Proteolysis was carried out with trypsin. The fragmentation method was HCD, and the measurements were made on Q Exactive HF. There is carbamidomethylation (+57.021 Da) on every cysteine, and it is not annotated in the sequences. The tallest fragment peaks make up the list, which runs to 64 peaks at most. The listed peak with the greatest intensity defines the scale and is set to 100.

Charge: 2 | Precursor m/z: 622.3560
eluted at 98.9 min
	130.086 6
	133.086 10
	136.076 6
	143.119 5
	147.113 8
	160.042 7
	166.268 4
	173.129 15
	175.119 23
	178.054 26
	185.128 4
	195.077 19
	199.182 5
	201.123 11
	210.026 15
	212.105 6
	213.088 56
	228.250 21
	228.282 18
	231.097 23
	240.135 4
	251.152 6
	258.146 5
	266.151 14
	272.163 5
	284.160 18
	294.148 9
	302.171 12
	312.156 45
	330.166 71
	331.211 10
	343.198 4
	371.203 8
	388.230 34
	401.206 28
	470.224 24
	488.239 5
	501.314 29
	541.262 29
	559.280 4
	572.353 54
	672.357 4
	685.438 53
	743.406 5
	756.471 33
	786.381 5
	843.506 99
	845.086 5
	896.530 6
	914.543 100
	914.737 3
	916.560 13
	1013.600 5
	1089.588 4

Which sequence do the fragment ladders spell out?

Given a precursor m/z of 622.3560 and a charge of 2+, the neutral mass equals 1242.697 Da.

Series: y; read from: C-terminus; start: water plus a proton (19.018):
y1 175.119: +156.101 = R
y 331.211: +156.092 = possibly R, or G + V (order not shown)
y 388.230: +57.019 = G
y 501.314: +113.084 = L/I
y 572.353: +71.039 = A
y 685.438: +113.085 = L/I
y 756.471: +71.033 = A
y 843.506: +87.035 = S
y 914.543: +71.037 = A
y 1013.600: +99.057 = V
The gap from the last y ion to the whole peptide (MH+) is 230.10, which corresponds to possibly E + T, or M + V (order not shown)

Take a proton (1.007) as the start and read the b series from the N-terminus:
b2 231.097: +230.090 = possibly E + T, or M + V (order not shown)
b3 330.166: +99.069 = V
b4 401.206: +71.040 = A
b5 488.239: +87.033 = S
b6 559.280: +71.041 = A
b7 672.357: +113.077 = L/I
b8 743.406: +71.049 = A

Result: [230.090 Da]VASALALG[156.092 Da]R, incomplete where a mass is shown. L = Leu or Ile.

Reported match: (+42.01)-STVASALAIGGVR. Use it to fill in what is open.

230.090: (+42.01)-ST, 230.090 by calculation
156.092: GV, 156.090 by calculation
Calculated mass 1242.693 Da; observed 1242.697 Da.

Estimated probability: 0.99
Ion assignments:
TV-CO internal: 173.129
y1: 175.119
AL internal: 185.128
TV internal: 201.123
b2-H2O: 213.088
b2: 231.097
VAS-H2O internal: 240.135
VAS internal: 258.146
TVA internal: 272.163
a3: 302.171
b3-H2O: 312.156
b3: 330.166
y3: 331.211
ASAL internal: 343.198
y4-NH3: 371.203
y4: 388.230
b4: 401.206
b5-H2O: 470.224
b5: 488.239
y5: 501.314
b6-H2O: 541.262
b6: 559.280
y6: 572.353
b7: 672.357
y7: 685.438
b8: 743.406
y8: 756.471
y9: 843.506
y10-H2O: 896.530
y10: 914.543
y11: 1013.600